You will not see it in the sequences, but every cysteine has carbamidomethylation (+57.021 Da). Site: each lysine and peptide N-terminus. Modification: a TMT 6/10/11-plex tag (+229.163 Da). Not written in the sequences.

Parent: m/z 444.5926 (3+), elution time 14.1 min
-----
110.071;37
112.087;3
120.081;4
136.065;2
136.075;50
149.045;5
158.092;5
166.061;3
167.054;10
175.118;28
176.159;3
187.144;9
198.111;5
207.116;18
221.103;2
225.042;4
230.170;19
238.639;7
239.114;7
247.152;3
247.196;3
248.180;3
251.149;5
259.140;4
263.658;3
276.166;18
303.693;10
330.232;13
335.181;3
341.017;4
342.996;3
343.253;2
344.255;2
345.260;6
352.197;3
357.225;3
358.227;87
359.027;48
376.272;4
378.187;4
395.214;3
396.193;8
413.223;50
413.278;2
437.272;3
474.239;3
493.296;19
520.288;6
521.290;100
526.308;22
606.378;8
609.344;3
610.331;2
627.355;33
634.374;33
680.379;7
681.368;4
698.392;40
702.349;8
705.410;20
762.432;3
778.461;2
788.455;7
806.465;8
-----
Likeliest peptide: QYIATIHTR
Conf.: 99%
Calculated mass: 1330.7560 Da | Precursor mass error: -0.0 ppm | Source protein: Nucleoporin 205 (NUP205, E1BV83) | Location: 305-313 | Taxon: Gallus gallus
Identified fragments:
-----
110.071;37 <immonium H>
112.087;3 <immonium R-NH3>
120.081;4 <none>
136.065;2 <none>
136.075;50 <immonium Y>
149.045;5 <none>
158.092;5 <y(1)-NH3>
166.061;3 <none>
167.054;10 <none>
175.118;28 <y(1)>
176.159;3 <none>
187.144;9 <none>
198.111;5 <y(3)-H2O^2>
207.116;18 <y(3)^2>
221.103;2 <HT-H2O internal>
225.042;4 <none>
230.170;19 <intact tag>
238.639;7 <none>
239.114;7 <HT internal>
247.152;3 <none>
247.196;3 <none>
248.180;3 <none>
251.149;5 <IH internal>
259.140;4 <y(2)-NH3>
263.658;3 <y(4)^2>
276.166;18 <y(2)>
303.693;10 <none>
330.232;13 <a(1)>
335.181;3 <none>
341.017;4 <none>
342.996;3 <none>
343.253;2 <none>
344.255;2 <none>
345.260;6 <none>
352.197;3 <TIH internal>
357.225;3 <none>
358.227;87 <b(1)>
359.027;48 <none>
376.272;4 <none>
378.187;4 <none>
395.214;3 <y(3)-H2O>
396.193;8 <none>
413.223;50 <y(3)>
413.278;2 <none>
437.272;3 <none>
474.239;3 <none>
493.296;19 <a(2)>
520.288;6 <b(7)-NH3^2>
521.290;100 <b(2)>
526.308;22 <y(4)>
606.378;8 <a(3)>
609.344;3 <y(5)-H2O>
610.331;2 <y(5)-NH3>
627.355;33 <y(5)>
634.374;33 <b(3)>
680.379;7 <y(6)-H2O>
681.368;4 <y(6)-NH3>
698.392;40 <y(6)>
702.349;8 <none>
705.410;20 <b(4)>
762.432;3 <none>
778.461;2 <a(5)>
788.455;7 <b(5)-H2O>
806.465;8 <b(5)>
-----

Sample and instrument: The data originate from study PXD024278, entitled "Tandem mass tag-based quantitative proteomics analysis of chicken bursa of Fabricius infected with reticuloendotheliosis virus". Source organism: Gallus gallus. Sample conditions: strain: specific-pathogen-free chicken; material: bursa of Fabricius; fraction: 5. The peptides come from proteins digested with trypsin. The mass spectrometer used was Q Exactive Plus, with HCD as the fragmentation method.